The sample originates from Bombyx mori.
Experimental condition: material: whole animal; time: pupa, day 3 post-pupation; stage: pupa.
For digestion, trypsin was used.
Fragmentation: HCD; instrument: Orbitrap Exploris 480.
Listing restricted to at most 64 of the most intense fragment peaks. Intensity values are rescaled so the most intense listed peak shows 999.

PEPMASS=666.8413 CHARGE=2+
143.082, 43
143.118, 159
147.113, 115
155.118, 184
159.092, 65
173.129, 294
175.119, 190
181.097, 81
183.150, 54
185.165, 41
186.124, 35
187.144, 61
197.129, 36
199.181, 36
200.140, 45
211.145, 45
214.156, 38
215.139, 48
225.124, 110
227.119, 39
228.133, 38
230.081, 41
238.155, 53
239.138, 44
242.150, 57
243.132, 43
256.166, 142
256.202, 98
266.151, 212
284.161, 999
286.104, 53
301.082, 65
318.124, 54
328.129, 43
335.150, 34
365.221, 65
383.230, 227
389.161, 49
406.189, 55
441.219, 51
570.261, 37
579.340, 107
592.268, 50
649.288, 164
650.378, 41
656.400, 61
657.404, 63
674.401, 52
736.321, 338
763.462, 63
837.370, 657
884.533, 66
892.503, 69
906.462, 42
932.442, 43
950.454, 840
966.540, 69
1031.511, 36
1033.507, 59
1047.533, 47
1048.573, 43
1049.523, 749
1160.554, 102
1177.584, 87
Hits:
- (ac)-LQVLTSGWAC(cam)R - 80%
Precursor neutral mass: 1331.668 Da
What each peak is: 175.119 = y1 | 335.150 = y2 | 406.189 = y3 | 592.268 = y4 | 649.288 = y5 | 736.321 = y6 | 837.370 = y7 | 950.454 = y8 | 1049.523 = y9 | 1177.584 = y10 | 284.161 = b2 | 383.230 = b3 | 318.124 = y2-NH3 | 389.161 = y3-NH3 | 932.442 = y8-H2O | 1031.511 = y9-H2O | 1160.554 = y10-NH3 | 266.151 = b2-H2O | 365.221 = b3-H2O | 256.166 = a2 | 187.144 = int LT-CO | 197.129 = int LT-H2O | 200.140 = int QV-CO | 215.139 = int LT | 228.133 = int QV | 159.092 = imm. W